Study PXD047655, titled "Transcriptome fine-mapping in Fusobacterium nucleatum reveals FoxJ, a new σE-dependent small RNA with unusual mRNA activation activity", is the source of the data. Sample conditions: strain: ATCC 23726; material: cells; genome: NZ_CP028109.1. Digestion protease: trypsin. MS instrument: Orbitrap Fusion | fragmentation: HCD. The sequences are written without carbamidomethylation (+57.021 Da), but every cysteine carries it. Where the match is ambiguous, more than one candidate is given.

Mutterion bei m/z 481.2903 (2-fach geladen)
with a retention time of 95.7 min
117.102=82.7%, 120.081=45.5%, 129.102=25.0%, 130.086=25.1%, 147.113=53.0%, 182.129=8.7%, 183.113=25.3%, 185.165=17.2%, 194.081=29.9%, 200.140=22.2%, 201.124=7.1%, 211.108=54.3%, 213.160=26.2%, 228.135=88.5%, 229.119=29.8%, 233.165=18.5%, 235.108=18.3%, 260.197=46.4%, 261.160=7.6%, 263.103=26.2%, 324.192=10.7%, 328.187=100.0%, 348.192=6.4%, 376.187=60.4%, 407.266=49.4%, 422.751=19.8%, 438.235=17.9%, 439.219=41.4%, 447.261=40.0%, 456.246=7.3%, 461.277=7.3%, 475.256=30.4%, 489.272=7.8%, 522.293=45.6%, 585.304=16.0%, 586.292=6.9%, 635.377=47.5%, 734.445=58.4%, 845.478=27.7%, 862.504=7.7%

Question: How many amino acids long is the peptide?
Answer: Residue count: 8.

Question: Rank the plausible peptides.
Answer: VQVLDFIK [very strong]

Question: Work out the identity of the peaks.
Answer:
  120.081 immonium F
  129.102 y1-H2O
  130.086 y1-NH3
  147.113 y1
  185.165 internal VL-CO
  200.140 a2
  201.124 internal LD-CO
  211.108 b2-NH3
  213.160 internal VL
  228.135 b2
  229.119 internal LD
  233.165 internal FI-CO
  235.108 internal DF-CO
  260.197 y2
  261.160 internal FI
  263.103 internal DF
  328.187 internal VLD
  376.187 internal LDF
  407.266 y3
  422.751 y7-H2O++
  456.246 internal QVLD
  475.256 internal VLDF
  489.272 internal LDFI
  522.293 y4
  635.377 y5
  734.445 y6
  845.478 y7-NH3
  862.504 y7